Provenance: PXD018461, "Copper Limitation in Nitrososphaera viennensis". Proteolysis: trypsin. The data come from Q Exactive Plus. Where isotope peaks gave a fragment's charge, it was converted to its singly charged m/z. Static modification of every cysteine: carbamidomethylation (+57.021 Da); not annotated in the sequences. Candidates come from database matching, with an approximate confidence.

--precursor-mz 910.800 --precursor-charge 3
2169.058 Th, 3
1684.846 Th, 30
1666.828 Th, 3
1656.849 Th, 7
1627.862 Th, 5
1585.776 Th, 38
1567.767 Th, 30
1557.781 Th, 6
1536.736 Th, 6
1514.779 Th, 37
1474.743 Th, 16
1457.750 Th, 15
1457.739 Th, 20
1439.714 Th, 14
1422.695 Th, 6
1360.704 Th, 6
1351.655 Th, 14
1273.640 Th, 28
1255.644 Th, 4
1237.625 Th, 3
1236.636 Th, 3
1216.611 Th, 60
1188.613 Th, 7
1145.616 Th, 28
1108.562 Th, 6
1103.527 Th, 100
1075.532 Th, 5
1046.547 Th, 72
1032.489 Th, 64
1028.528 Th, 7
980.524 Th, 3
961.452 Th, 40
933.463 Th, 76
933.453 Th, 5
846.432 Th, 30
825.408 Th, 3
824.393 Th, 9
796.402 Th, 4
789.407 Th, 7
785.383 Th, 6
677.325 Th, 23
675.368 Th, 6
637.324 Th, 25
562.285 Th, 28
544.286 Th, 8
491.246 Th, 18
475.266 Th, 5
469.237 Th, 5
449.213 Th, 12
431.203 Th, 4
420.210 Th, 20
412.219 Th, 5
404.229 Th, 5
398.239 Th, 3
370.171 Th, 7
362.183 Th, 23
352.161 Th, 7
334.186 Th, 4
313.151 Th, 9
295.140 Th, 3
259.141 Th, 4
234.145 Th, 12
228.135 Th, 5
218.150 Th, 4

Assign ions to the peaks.
m/z 234.15: y2 +SK
m/z 420.21: y4 +GE
m/z 491.25: y5 +A
m/z 562.29: y6 +A
m/z 675.37: y7 +I
m/z 789.41: y8 +N
m/z 846.43: y9 +G
m/z 933.46: y10 +S
m/z 1046.55: y11 +L
m/z 1145.62: y12 +V
m/z 1360.70: y14 +SQ
m/z 1457.75: y15 +P
m/z 1514.78: y16 +G
m/z 1627.86: y17 +I
m/z 362.18: b3 +(-17.03)-QIH
m/z 449.21: b4 +S
m/z 677.33: b6 +ID
m/z 824.39: b7 +F
m/z 961.45: b8 +H
m/z 1032.49: b9 +A
m/z 1103.53: b10 +A
m/z 1216.61: b11 +I
m/z 1273.64: b12 +G
m/z 637.32: b12^2
m/z 1585.78: b15 +PSQ
m/z 1684.85: b16 +V
m/z 431.20: b4-H2O
m/z 544.29: b5-H2O
m/z 1439.71: b14-H2O
m/z 1567.77: b15-H2O
m/z 1666.83: b16-H2O
m/z 334.19: a3
m/z 796.40: a7
m/z 933.45: a8
m/z 1075.53: a10
m/z 1188.61: a11
m/z 1557.78: a15
m/z 1656.85: a16
m/z 228.14: int QV
m/z 295.14: int PSQ-H2O
m/z 313.15: int PSQ
m/z 370.17: int GPSQ
m/z 412.22: int PSQV

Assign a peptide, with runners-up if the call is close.
(-17.03)-QIHSIDFHAAIGPSQVLSGNIAAGESK - 99%

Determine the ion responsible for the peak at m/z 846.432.
What appears at m/z 846.432 is y9, namely the last 9 residues (GNIAAGESK), charge 1+.

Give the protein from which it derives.
Copper-containing nitrite reductase (nirK, A0A060HKX3), residues 99 to 125.